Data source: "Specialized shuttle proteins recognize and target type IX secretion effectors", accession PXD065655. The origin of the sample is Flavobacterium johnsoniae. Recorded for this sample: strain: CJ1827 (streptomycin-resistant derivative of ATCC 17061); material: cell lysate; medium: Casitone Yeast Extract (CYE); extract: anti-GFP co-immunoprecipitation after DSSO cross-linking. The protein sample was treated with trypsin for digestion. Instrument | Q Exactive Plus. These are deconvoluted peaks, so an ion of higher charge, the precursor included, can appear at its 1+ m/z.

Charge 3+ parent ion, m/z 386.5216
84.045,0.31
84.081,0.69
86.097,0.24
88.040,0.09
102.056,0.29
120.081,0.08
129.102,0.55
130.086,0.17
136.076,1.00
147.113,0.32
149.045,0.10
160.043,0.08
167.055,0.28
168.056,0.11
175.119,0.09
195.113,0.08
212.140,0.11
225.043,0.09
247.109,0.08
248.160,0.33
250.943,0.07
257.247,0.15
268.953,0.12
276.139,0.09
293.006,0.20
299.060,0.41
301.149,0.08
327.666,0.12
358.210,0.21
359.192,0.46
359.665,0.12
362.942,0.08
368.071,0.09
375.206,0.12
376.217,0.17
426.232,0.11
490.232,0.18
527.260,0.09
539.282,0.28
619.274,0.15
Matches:
1. KM[Oxidation]VDEYQTK [confident, 99%]
Elemental formula: C49H80N12O18S; Monoisotopic mass: 1156.5434 Da; Error: -0.4 ppm; Matched intensity: 68%; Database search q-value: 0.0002; Neutral mass: 1156.543 Da; Residues whose order the peaks leave open: K1-M2
Annotation: [(147.113, "y1"), (248.160, "y2"), (376.217, "y3"), (539.282, "y4"), (276.139, "b2"), (375.206, "b3"), (490.232, "b4"), (619.274, "b5"), (129.102, "y1-H2O"), (130.086, "y1-NH3"), (358.210, "y3-H2O"), (359.192, "y3-NH3"), (212.140, "b2-CH4SO"), (426.232, "b4-CH4SO"), (247.109, "internal M[Oxidation]V"), (84.045, "immonium E-H2O"), (84.081, "immonium K-NH3"), (88.040, "immonium D"), (102.056, "immonium E"), (136.076, "immonium Y")]